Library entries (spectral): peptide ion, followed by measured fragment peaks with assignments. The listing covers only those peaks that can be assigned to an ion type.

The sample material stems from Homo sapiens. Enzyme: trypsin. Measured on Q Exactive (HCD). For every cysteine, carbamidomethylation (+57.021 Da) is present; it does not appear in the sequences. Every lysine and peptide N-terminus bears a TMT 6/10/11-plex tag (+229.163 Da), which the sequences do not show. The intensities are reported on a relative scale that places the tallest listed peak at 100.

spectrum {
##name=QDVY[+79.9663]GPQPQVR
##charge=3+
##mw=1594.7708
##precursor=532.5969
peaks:
101.071 : 5 (immonium Q)
136.076 : 3 (immonium Y)
155.081 : 12 (GP internal)
158.092 : 4 (y1-17)
175.119 : 19 (y1)
198.124 : 7 (PQ-28 internal)
216.042 : 70 (immonium Y(ph))
226.118 : 34 (PQ internal)
230.170 : 4 (tag ion)
250.153 : 13 (y4(2+))
257.161 : 3 (y2-17)
274.187 : 7 (y2)
283.140 : 4 (GPQ internal)
325.187 : 3 (PQV internal)
330.233 : 4 (a1)
354.194 : 7 (y6-17(2+))
358.228 : 14 (b1)
362.707 : 4 (y6(2+))
385.220 : 4 (y3-17)
402.246 : 7 (y3)
473.256 : 83 (b2)
482.272 : 8 (y4-17)
499.298 : 100 (y4)
544.330 : 8 (a3)
554.314 : 1 (b3-18)
572.324 : 58 (b3)
610.330 : 23 (y5-17)
627.355 : 5 (y5)
707.383 : 1 (y6-17)
724.409 : 11 (y6)
764.402 : 5 (y7-17)
781.431 : 13 (y7)
787.357 : 2 (a4)
797.336 : 1 (b4-18)
815.353 : 23 (b4)
844.379 : 2 (a5)
872.374 : 39 (b5)
1024.459 : 6 (y8)
1097.476 : 4 (b7)
}
Confidence in the match: high

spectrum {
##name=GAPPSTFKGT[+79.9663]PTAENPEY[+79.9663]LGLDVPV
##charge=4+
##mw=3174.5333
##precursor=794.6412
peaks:
143.118 : 3 (LG-28 internal)
171.113 : 5 (LG internal)
199.108 : 6 (PT internal)
212.103 : 2 (NP internal)
215.139 : 100 (y2)
216.042 : 8 (immonium Y(ph))
227.102 : 14 (PE internal)
230.170 : 8 (tag ion)
286.140 : 3 (PST internal)
287.191 : 4 (b1)
329.126 : 2 (Y[+79.9663]L-28 internal)
330.233 : 6 (a2)
341.145 : 2 (ENP internal)
357.120 : 2 (Y[+79.9663]L internal)
358.228 : 19 (b2)
399.224 : 4 (LGLD internal)
452.120 : 2 (PEY[+79.9663]-18 internal)
470.132 : 22 (PEY[+79.9663] internal)
513.230 : 2 (PTAEN internal)
583.215 : 3 (PEY[+79.9663]L internal)
584.174 : 2 (NPEY[+79.9663] internal)
622.872 : 9 (b8(2+))
640.236 : 2 (PEY[+79.9663]LG internal)
651.383 : 4 (b9(2+))
692.902 : 31 (b10-98(2+))
740.412 : 2 (b6)
791.952 : 2 (b12-98(2+))
827.467 : 2 (b13-98(2+))
831.935 : 3 (b12-18(2+))
832.435 : 4 (b12-18(2+) isotope)
891.991 : 4 (b14-98(2+))
892.492 : 6 (b14-98(2+) isotope)
940.987 : 5 (b14(2+))
949.013 : 12 (b15-98(2+))
949.514 : 17 (b15-98(2+) isotope)
988.993 : 2 (b15-18(2+))
998.000 : 8 (b15(2+))
1384.783 : 2 (b10-98)
}
Confidence in the match: fairly high
Lower-ranked matches: GAPPSTFKGTPT[+79.9663]AENPEY[+79.9663]LGLDVPV [very low]

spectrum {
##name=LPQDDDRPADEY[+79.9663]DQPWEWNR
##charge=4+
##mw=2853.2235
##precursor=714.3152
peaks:
101.071 : 14 (immonium Q)
102.055 : 8 (immonium E)
112.087 : 13 (immonium R-17)
136.076 : 10 (immonium Y)
159.092 : 40 (immonium W)
175.119 : 35 (y1)
216.042 : 88 (immonium Y(ph))
230.170 : 100 (tag ion)
256.145 : 26 (PW-28 internal)
272.135 : 22 (y2-17)
284.124 : 9 (PAD internal)
284.139 : 25 (PW internal)
289.161 : 19 (y2)
315.259 : 50 (a1)
316.129 : 9 (WE internal)
343.254 : 84 (b1)
413.182 : 8 (PWE internal)
444.212 : 22 (y6(2+))
456.173 : 7 (PQDD internal)
458.215 : 11 (y3-17)
475.241 : 50 (y3)
535.277 : 13 (b7(2+))
568.364 : 6 (b3)
586.272 : 13 (y4-18)
604.283 : 65 (y4)
619.322 : 8 (b9(2+))
668.327 : 7 (b10-17(2+))
676.835 : 59 (b10(2+))
683.390 : 10 (b4)
741.356 : 32 (b11(2+))
741.858 : 34 (b11(2+) isotope)
790.363 : 55 (y5)
798.420 : 15 (b5)
862.870 : 7 (b12(2+))
863.373 : 9 (b12(2+) isotope)
887.414 : 52 (y6)
911.879 : 8 (b13-17(2+))
913.441 : 8 (b6)
920.383 : 18 (b13(2+))
920.887 : 26 (b13(2+) isotope)
984.412 : 6 (b14(2+))
984.913 : 13 (b14(2+) isotope)
998.447 : 8 (y7-17)
1052.523 : 7 (b7-17)
}
Confidence in the match: high

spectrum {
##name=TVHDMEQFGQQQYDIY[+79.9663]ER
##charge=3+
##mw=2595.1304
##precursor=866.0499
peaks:
101.071 : 24 (immonium Q)
104.053 : 11 (immonium M)
110.072 : 34 (immonium H)
112.087 : 3 (immonium R-17)
120.081 : 23 (immonium F)
136.076 : 11 (immonium Y)
158.092 : 3 (y1-17)
175.119 : 24 (y1)
186.087 : 4 (GQ internal)
216.042 : 12 (immonium Y(ph))
230.170 : 10 (tag ion)
247.075 : 4 (DM internal)
248.140 : 3 (QF-28 internal)
253.093 : 4 (HD internal)
276.134 : 3 (QF internal)
284.176 : 27 (b3(2+))
303.224 : 7 (a1)
304.162 : 10 (y2)
314.145 : 3 (GQQ internal)
331.218 : 19 (b1)
333.156 : 7 (QFG internal)
341.690 : 100 (b4(2+))
357.121 : 3 (IY[+79.9663] internal)
402.292 : 10 (a2)
407.209 : 13 (b5(2+))
412.276 : 3 (b2-18)
430.286 : 35 (b2)
471.731 : 44 (b6(2+))
472.147 : 3 (DIY[+79.9663] internal)
535.760 : 27 (b7(2+))
539.351 : 3 (a3)
547.190 : 20 (y3)
567.346 : 13 (b3)
637.805 : 4 (b9(2+))
660.276 : 28 (y4)
682.372 : 49 (b4)
775.299 : 16 (y5)
813.409 : 10 (b5)
914.458 : 8 (a6)
938.364 : 18 (y6)
942.454 : 17 (b6)
1049.395 : 11 (y7-17)
1070.513 : 4 (b7)
1177.455 : 6 (y8-17)
1178.452 : 8 (y8-17 isotope)
}
Confidence in the match: high

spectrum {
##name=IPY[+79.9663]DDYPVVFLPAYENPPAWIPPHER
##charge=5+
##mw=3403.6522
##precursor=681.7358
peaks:
102.055 : 19 (immonium E)
110.072 : 4 (immonium H)
120.081 : 26 (immonium F)
136.076 : 100 (immonium Y)
141.102 : 12 (PA-28 internal)
159.092 : 27 (immonium W)
169.097 : 22 (PA internal)
169.133 : 35 (PV-28 internal)
175.119 : 12 (y1)
197.129 : 19 (PV internal)
199.144 : 3 (VV internal)
216.042 : 12 (immonium Y(ph))
219.149 : 12 (VF-28 internal)
230.170 : 26 (tag ion)
247.144 : 5 (VF internal)
266.150 : 5 (PPA internal)
296.197 : 12 (PVV internal)
304.161 : 3 (y2)
315.259 : 16 (a1)
318.167 : 23 (y5(2+))
332.161 : 12 (PAY internal)
341.089 : 3 (PY[+79.9663] internal)
343.254 : 50 (b1)
355.176 : 14 (PAW internal)
443.264 : 9 (PVVF internal)
452.228 : 5 (PPAW internal)
456.118 : 4 (PY[+79.9663]D internal)
461.205 : 11 (PAYE internal)
538.273 : 26 (y4)
565.313 : 9 (PPAWI internal)
571.144 : 18 (PY[+79.9663]DD internal)
575.246 : 6 (PAYEN internal)
600.318 : 14 (y10(2+))
618.300 : 12 (y5-17)
635.325 : 95 (y5)
748.409 : 4 (y6)
798.359 : 4 (b4)
913.390 : 49 (b5)
934.487 : 10 (y7)
1005.523 : 5 (y8)
1048.455 : 9 (a6)
1076.449 : 35 (b6)
1102.575 : 14 (y9)
1199.623 : 13 (y10)
}
Confidence in the match: high